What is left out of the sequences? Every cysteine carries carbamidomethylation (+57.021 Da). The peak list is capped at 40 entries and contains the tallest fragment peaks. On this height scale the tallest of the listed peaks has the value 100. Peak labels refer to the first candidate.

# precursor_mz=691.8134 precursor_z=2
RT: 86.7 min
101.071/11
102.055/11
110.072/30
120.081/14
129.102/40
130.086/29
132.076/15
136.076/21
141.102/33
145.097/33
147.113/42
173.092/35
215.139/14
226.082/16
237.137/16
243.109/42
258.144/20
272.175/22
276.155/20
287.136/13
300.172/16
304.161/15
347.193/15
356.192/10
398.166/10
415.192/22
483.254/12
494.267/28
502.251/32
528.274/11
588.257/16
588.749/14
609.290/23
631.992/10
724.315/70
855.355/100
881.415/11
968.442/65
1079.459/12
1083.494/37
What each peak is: 147.113 is y1 +K, 276.155 is y2 +E, 347.193 is y3 +A, 494.267 is y4 +F, 609.290 is y5 +D, 724.315 is y6 +N[+0.9840], 855.355 is y7 +M, 968.442 is y8 +L, 173.092 is b2 +TA, 287.136 is b3 +N, 415.192 is b4 +Q, 528.274 is b5 +L, 129.102 is y1-H2O, 130.086 is y1-NH3, 258.144 is y2-H2O, 1079.459 is y9-NH3, 398.166 is b4-NH3, 145.097 is a2, 243.109 is NQ internal, 356.192 is NQL internal, 101.071 is Imm-Q, 102.055 is Imm-E, 120.081 is Imm-F
Call: TANQLMN[+0.9840]DFAEK
Probability correct: 0.90
Chemical formula: C58H91N15O22S
Calculated monoisotopic mass: 1381.6184 Da
Error: -4.4 ppm
Intensity explained: 67%
Protein: DNA repair protein RAD50 (RAD50, Q92878)
Position in protein: 410-421
Organism: Homo sapiens
Neutral mass: 1381.612 Da

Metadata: Biological source: Homo sapiens. Protease: trypsin. MS2 fragmentation method: HCD.